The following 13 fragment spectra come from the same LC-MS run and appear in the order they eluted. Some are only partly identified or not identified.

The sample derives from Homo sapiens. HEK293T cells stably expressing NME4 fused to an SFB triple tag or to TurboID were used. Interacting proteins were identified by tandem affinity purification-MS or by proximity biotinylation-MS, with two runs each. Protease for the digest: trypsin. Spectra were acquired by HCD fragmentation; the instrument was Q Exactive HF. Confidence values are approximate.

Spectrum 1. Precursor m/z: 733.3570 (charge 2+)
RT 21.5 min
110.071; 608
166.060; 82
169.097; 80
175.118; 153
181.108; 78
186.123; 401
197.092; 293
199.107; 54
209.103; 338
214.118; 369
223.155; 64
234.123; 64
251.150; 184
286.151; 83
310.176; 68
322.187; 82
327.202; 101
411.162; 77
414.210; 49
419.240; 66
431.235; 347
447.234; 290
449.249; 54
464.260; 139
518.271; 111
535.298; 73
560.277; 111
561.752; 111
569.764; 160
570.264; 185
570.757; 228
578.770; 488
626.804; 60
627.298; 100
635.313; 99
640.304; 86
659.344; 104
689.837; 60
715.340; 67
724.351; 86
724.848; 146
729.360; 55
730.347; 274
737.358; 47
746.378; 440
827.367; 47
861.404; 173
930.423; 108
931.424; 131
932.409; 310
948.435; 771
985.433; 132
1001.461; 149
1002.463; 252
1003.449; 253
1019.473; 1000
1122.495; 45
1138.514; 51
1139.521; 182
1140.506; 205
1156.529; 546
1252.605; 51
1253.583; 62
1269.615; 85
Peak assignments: no assignments
ID: not identified
Neutral mass: 1464.699 Da

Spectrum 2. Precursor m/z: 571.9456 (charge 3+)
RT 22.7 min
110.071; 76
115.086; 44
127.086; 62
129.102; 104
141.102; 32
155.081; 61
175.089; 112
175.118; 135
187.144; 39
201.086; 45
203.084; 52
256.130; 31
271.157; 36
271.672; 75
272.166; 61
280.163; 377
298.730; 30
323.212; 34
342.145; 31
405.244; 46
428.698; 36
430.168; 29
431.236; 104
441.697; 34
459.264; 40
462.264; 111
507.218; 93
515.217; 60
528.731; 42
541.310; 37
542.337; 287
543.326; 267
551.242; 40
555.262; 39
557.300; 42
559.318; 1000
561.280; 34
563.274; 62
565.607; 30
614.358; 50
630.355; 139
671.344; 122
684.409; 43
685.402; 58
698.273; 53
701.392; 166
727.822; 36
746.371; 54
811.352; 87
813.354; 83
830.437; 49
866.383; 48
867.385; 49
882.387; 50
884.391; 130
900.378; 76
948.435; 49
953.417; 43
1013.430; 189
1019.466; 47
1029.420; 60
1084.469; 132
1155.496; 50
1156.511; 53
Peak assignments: no assignments
ID: unidentified
Neutral mass: 1712.815 Da

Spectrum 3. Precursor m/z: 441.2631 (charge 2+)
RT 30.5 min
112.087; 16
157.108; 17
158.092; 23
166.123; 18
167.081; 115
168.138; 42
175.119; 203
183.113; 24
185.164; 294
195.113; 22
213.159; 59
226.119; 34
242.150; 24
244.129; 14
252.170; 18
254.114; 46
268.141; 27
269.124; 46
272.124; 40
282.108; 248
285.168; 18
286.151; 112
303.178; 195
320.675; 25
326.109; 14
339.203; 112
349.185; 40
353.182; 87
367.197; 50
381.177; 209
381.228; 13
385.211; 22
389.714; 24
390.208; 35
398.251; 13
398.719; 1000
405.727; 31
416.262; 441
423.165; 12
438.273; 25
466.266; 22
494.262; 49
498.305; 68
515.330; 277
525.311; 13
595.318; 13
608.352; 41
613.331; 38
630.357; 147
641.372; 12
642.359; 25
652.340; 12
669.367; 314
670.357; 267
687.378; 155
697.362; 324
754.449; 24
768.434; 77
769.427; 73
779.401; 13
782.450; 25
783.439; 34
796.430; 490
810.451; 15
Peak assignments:
  416.26 y3+
  669.37 y6+
  185.16 a2+
  515.33 y4+
  175.12 y1+
  303.18 y2+
  339.20 a4+
  286.15 y2-NH3+
  353.18 int(VGD(-h2o)V)
  768.43 y7+
  498.31 y4-NH3+
  213.16 b2+
  367.20 b4+
  254.11 int(VGD(-h2o))
  349.19 b4-H2O+
  438.27 a5+
  158.09 y1-NH3+
  466.27 b5+
  285.17 y2-H2O+
  252.17 b3-H2O+
  157.11 y1-H2O+
  112.09 immonium R-NH3
  398.25 y3-H2O+
  595.32 y5-NH3+
  652.34 y6-NH3+
ID: LVGD(-h2o)VIQR
Match confidence: speculative, 25%
Not ruled out: another sequence or form - fair, 75%
Neutral mass: 880.512 Da

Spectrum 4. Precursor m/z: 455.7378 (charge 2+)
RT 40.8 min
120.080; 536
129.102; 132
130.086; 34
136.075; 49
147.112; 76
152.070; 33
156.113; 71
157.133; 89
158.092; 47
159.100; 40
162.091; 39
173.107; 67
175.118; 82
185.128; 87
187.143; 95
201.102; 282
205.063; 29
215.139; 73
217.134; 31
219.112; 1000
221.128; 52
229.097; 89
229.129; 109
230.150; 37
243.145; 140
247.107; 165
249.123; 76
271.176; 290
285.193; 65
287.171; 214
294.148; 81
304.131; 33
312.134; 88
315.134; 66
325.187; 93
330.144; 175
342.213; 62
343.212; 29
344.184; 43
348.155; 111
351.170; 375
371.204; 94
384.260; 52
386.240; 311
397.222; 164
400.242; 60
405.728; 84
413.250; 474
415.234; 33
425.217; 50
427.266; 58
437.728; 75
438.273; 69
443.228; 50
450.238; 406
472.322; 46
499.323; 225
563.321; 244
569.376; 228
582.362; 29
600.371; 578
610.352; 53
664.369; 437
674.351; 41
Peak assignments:
  219.11 a2+
  600.37 y6-CH4SO+
  120.08 immonium F
  664.37 y6+
  450.24 y4+
  351.17 y3+
  386.24 y4-CH4SO+
  563.32 y5+
  499.32 y5-CH4SO+
  287.17 y3-CH4SO+
  330.14 b3-H2O+
  247.11 b2+
  129.10 y1-H2O+
  348.16 b3+
  187.14 int(TL-CO)
  229.10 b2-H2O+
  294.15 y2+
  147.11 y1+
  249.12 int(FT)
  215.14 int(TL)
  221.13 int(FT-CO)
  443.23 b4-H2O+
  230.15 y2-CH4SO+
  130.09 y1-NH3+
  304.13 int(VGM(ox))
  205.06 int(GM(ox))
ID: (ac)-GFTLVGM(ox)K
Match confidence: fair, 80%
Not ruled out: another sequence or form - speculative, 20%
Neutral mass: 909.461 Da

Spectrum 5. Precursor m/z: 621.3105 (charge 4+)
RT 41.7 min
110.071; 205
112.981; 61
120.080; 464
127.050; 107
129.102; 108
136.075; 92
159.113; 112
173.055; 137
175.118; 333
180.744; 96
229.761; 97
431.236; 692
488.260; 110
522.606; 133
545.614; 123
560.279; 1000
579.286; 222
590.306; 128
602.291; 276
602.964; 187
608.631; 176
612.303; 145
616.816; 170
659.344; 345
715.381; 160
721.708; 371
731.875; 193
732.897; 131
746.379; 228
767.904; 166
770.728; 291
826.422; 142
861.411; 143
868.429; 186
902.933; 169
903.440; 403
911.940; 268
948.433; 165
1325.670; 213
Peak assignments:
  560.28 y5+
  431.24 y4+
  120.08 immonium F
  903.44 b17-NH3++
  659.34 y6+
  175.12 y1+
  911.94 b17++
  746.38 y7+
  579.29 b16+++
  1325.67 b12+
  110.07 immonium H
  731.88 b13++
  868.43 b16++
  902.93 b17-H2O++
  948.43 y9+
  861.41 y8+
  173.06 b2+
  488.26 b13+++
ID: GDFSVHISRNVIHASDSVEGAQR at M+1
Match confidence: good, 90%
Modifications: none
Molecular formula: C104H165N35O36
Monoisotopic mass: 2480.2156 Da
Neutral mass: 2481.213 Da (M+1 peak)

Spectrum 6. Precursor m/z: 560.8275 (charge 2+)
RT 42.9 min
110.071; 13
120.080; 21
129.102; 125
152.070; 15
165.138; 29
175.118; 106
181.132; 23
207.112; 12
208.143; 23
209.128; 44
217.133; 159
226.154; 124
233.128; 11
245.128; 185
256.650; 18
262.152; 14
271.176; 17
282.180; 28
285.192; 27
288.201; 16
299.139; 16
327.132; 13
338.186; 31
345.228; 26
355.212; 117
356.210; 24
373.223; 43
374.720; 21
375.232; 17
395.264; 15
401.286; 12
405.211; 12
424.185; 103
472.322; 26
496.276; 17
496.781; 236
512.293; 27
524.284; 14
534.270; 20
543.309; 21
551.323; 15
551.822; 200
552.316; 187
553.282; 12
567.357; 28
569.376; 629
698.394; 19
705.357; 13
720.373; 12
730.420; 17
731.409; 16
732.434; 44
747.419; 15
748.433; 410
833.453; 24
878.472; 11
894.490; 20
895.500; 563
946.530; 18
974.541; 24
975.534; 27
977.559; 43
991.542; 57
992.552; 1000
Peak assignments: no assignments
ID: none found
Neutral mass: 1119.640 Da

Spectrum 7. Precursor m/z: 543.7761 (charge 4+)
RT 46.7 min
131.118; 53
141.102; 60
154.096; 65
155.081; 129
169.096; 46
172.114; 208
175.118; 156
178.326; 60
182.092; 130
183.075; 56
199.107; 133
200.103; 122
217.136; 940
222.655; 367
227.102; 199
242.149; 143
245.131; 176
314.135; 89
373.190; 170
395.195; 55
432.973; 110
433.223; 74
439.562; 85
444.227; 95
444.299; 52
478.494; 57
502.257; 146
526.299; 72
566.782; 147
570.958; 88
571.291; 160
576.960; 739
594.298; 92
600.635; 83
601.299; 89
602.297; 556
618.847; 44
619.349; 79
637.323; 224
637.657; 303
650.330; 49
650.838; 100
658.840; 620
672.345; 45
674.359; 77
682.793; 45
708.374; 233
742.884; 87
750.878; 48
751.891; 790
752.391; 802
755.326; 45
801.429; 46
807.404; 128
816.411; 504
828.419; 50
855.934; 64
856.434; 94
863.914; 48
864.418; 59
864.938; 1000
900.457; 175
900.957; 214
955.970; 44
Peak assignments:
  864.94 y14++
  217.14 a2+
  752.39 y12++ M+1
  751.89 y12++
  576.96 y14+++
  658.84 y10++
  602.30 y9++
  816.41 y13++
  222.66 y3++
  708.37 y11++
  900.96 y15++ M+1
  227.10 int(PE)
  245.13 b2+
  900.46 y15++
  373.19 b3+
  175.12 y1+
  566.78 y8++
  502.26 y7++
  242.15 int(LQ)
  199.11 int(PE-CO)
  807.40 y13-H2O++
  200.10 int(QA)
  444.23 b4+
  856.43 y14-H2O++ M+1
  314.14 int(PES)
  742.88 y12-H2O++
  439.56 y10+++
  600.64 y15+++
  855.93 y14-H2O++
  141.10 int(AP-CO)
  444.30 y3+
  650.33 y10-NH3++
  169.10 int(AP)
  955.97 y16-NH3++
ID: MLQAPESVLAEH(ox)YQDLRR
Match confidence: fair, 70%
Not ruled out: another sequence or form - speculative, 30%
Neutral mass: 2171.075 Da

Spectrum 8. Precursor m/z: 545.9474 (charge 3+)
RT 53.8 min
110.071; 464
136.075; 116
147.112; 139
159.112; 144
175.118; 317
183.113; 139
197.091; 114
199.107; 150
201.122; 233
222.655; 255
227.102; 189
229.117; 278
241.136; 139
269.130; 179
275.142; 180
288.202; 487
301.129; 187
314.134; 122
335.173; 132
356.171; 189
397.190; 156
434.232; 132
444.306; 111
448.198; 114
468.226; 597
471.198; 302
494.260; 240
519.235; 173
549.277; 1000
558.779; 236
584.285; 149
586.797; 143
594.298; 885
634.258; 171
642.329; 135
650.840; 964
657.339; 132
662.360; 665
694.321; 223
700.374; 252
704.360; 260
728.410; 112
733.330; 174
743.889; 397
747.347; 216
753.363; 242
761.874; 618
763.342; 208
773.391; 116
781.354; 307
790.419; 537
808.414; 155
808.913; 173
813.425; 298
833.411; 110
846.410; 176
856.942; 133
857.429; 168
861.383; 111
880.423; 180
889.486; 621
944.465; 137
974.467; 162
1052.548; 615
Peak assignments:
  549.28 y5+
  662.36 y6+
  889.49 y8+
  761.87 y13++
  1052.55 y9+
  790.42 y7+
  110.07 immonium H
  175.12 y1+
  471.20 int(DAFH)
  229.12 b2+
  704.36 y12++
  753.36 y13-NH3++
  201.12 a2+
  747.35 b6+
  356.17 int(AFH)
  301.13 int(HY)
  275.14 y5++
  846.41 b7+
  519.24 int(AFHY)
  974.47 b8+
  584.29 b5+
  586.80 y10-NH3++
  773.39 y7-NH3+
  136.08 immonium Y
  448.20 int(FHY)
ID: IDAFHYVQLGT(-h2o)AYR
Match confidence: good, 85%
Not ruled out: another sequence or form - speculative, 15%
Modifications: dehydration on T11
Molecular formula: C77H110N20O20
Monoisotopic mass: 1634.8205 Da
Neutral mass: 1634.820 Da

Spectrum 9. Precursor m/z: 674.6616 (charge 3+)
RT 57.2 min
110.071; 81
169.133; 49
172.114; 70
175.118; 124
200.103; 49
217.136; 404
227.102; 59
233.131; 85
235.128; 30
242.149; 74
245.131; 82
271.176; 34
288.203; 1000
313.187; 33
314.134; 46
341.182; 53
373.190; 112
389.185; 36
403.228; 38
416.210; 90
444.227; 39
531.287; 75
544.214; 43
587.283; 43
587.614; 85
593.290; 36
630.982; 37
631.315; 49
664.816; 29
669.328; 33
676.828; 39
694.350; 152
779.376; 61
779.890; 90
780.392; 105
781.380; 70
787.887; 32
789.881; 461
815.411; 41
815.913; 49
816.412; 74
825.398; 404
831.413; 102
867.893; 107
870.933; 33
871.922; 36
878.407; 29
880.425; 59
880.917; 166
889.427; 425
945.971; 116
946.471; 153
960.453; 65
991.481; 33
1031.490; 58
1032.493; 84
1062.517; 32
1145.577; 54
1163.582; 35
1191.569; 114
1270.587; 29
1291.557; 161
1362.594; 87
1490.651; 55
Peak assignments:
  288.20 y2+
  789.88 y13++
  889.43 y15++
  217.14 a2+
  825.40 y14++
  880.92 y15-NH3++
  946.47 y16++ M+1
  694.35 y5+
  175.12 y1+
  945.97 y16++
  1191.57 b11+
  373.19 b3+
  867.89 b15++
  831.41 y6+
  416.21 y6++
  245.13 b2+
  110.07 immonium H
  531.29 y4+
  242.15 int(LQ)
  960.45 y7+
  880.43 y15-H2O++
  1031.49 y8+
  631.32 y16+++ M+1
  200.10 int(QA)
  544.21 int(HYQD)
  444.23 b4+
  403.23 y3+
  630.98 y16+++
  593.29 y15+++
  271.18 y2-NH3+
  313.19 int(LQA)
  991.48 b9+
  1062.52 b10+
  664.82 b12++
  878.41 b8+
ID: MLQAPESVLAEHYQDLR with a sodium ion in place of a proton (+21.982 Da); the site is not settled
Match confidence: good, 90%
Neutral mass: 2020.963 Da

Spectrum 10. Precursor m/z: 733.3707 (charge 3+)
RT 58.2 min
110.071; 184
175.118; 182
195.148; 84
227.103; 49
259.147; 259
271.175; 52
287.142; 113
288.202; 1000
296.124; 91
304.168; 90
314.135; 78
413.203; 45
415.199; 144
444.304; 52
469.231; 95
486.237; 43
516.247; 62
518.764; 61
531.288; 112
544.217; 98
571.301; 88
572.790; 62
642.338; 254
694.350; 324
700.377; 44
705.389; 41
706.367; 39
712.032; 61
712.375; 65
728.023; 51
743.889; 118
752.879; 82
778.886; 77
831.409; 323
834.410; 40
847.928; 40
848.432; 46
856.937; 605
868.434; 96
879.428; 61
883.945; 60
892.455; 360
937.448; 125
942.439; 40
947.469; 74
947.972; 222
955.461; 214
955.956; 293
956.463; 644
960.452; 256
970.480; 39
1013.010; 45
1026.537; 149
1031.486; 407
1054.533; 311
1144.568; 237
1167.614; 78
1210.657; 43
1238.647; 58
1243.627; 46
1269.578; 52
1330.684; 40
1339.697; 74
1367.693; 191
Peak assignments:
  856.94 y14++
  892.46 y15++
  259.15 a2+
  947.97 y16-NH3++
  110.07 immonium H
  175.12 y1+
  415.20 b3+
  743.89 y12++
  287.14 b2+
  544.22 int(HYQD)
  296.12 int(PES-H2O)
  314.14 int(PES)
  883.95 y15-NH3++
  444.30 y3+
  848.43 y14-H2O++ M+1
  413.20 int(PESV)
  700.38 y11++
  486.24 b4+
  847.93 y14-H2O++
  970.48 y7-NH3+
ID: (ac)-MLQAPESVLAEHYQDLRR
Match confidence: speculative, 35%
Not ruled out: another sequence or form - fair, 65%
Neutral mass: 2197.090 Da

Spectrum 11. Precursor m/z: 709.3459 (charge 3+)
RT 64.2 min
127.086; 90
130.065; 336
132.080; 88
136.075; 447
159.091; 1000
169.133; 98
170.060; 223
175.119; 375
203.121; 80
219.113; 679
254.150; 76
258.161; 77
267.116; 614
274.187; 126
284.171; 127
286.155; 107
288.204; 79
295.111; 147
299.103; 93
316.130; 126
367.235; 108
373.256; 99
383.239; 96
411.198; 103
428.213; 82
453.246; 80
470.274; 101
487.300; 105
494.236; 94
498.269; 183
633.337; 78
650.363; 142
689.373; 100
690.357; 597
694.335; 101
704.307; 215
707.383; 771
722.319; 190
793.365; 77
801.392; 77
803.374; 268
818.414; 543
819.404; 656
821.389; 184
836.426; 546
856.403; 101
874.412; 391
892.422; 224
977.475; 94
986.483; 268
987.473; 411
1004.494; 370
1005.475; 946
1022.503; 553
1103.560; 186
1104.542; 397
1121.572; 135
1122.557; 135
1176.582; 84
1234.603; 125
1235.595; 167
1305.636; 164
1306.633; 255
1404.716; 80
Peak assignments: no assignments
ID: none found
Neutral mass: 2125.016 Da

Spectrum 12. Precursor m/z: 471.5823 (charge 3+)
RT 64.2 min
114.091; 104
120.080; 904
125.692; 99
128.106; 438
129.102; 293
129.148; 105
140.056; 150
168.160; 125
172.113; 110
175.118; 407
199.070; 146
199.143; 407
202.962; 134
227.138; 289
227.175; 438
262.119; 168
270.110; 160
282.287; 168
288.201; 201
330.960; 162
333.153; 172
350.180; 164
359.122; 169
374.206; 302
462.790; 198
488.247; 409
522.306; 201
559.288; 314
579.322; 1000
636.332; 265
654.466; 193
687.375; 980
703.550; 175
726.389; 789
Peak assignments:
  579.32 y5+
  120.08 immonium F
  726.39 y6+
  488.25 b4+
  175.12 y1+
  199.14 a2+
  559.29 b5+
  374.21 b3+
  227.14 b2+
  522.31 y4+
  333.15 int(FNA)
  262.12 int(FN)
ID: (ac)-ALFNAQFGSIFR
Match confidence: good, 90%
Modifications: acetylation on the N-terminus
Molecular formula: C67H97N17O17
Monoisotopic mass: 1411.7248 Da
Neutral mass: 1411.725 Da

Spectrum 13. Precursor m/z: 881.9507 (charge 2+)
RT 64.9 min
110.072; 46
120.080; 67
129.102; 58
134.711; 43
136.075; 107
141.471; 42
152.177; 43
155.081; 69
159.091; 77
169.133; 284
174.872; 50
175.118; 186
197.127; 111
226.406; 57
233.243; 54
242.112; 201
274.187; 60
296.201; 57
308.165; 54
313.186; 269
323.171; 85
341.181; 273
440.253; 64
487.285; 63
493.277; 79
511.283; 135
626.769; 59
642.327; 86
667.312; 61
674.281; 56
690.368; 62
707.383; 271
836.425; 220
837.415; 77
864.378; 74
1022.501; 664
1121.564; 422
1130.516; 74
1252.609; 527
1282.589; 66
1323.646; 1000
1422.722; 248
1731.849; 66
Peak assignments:
  1323.65 y11+
  1022.50 y8+
  1252.61 y10+
  1121.56 y9+
  169.13 int(PV-CO)
  341.18 b4+
  707.38 y6+
  313.19 a4+
  1422.72 y12+
  836.43 y7+
  242.11 b3+
  175.12 y1+
  511.28 b6+
  197.13 int(PV)
  136.08 immonium Y
  642.33 b7+
  323.17 b4-H2O+
  493.28 b6-H2O+
  159.09 immonium W
  155.08 int(GP)
  440.25 b5+
  274.19 y2+
ID: SGPVVAMVWEGYNVVR
Match confidence: firm, 99%
Modifications: none
Molecular formula: C80H123N21O22S
Monoisotopic mass: 1761.8872 Da
Neutral mass: 1761.887 Da